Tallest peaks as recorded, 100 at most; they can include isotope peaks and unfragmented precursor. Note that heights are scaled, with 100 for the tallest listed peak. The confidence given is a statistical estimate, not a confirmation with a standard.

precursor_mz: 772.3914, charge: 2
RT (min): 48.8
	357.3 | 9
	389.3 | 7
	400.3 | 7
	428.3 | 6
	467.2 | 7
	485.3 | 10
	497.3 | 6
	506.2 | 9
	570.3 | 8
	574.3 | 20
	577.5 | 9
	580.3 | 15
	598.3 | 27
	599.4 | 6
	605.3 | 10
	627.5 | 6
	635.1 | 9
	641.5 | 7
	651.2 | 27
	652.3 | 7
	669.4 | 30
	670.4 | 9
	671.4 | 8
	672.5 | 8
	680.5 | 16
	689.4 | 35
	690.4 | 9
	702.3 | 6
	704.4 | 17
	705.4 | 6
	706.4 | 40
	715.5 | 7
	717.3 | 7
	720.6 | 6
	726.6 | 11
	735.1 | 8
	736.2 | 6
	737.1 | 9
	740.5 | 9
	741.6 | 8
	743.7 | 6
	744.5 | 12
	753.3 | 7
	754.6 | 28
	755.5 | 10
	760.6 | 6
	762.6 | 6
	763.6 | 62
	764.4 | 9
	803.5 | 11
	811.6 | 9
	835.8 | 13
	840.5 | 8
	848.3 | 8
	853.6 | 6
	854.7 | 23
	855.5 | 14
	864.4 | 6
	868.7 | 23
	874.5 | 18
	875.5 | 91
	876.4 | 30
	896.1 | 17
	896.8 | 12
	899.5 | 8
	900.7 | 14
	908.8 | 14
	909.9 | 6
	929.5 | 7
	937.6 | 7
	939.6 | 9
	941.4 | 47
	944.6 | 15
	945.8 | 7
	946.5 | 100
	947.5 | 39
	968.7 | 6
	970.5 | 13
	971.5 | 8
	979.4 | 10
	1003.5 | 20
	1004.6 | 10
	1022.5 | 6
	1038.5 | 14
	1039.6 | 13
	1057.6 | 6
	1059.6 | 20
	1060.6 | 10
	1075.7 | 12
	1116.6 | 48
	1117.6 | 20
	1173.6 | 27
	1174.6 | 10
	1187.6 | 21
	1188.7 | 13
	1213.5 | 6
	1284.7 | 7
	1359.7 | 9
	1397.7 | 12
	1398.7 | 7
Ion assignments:
m/z 357.3: b4+
m/z 389.3: y3+
m/z 400.3: a5+
m/z 428.3: b5+
m/z 467.2: b6-H2O+
m/z 485.3: b6+
m/z 570.3: a7+
m/z 574.3: y5+
m/z 580.3: b7-H2O+
m/z 598.3: b7+
m/z 599.4: b7+ iso1
m/z 669.4: b8+
m/z 670.4: b8+ iso1
m/z 680.5: y13++
m/z 689.4: y6+
m/z 690.4: y6+ iso1
m/z 737.1: y14++
m/z 763.6: precursor-H2O++
m/z 875.5: y7+
m/z 876.4: y7+ iso1
m/z 929.5: y8-NH3+
m/z 946.5: y8+
m/z 947.5: y8+ iso1
m/z 970.5: b10+
m/z 971.5: b10+ iso1
m/z 1059.6: y9+
m/z 1060.6: y9+ iso1
m/z 1116.6: y10+
m/z 1117.6: y10+ iso1
m/z 1187.6: y11+
m/z 1188.7: y11+ iso1
m/z 1359.7: y13+
m/z 1397.7: b14+
m/z 1398.7: b14+ iso1
Putative IDs: {"ALGDAGLAWDGQEIK": "near certain, 99%"}
Modifications: none
Precursor error: +0.3 ppm
Cleavages seen: 11 of 14
Species: Chlamydomonas reinhardtii
Measured neutral mass: 1542.768 Da
Order not shown by the fragments: G3-D4, G11-Q12, E13-I14

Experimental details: The sample analysed here came from Chlamydomonas reinhardtii. Proteins were digested with trypsin. The data were collected using CID fragmentation. Fragments were measured at unit resolution, so match them within 0.5 m/z.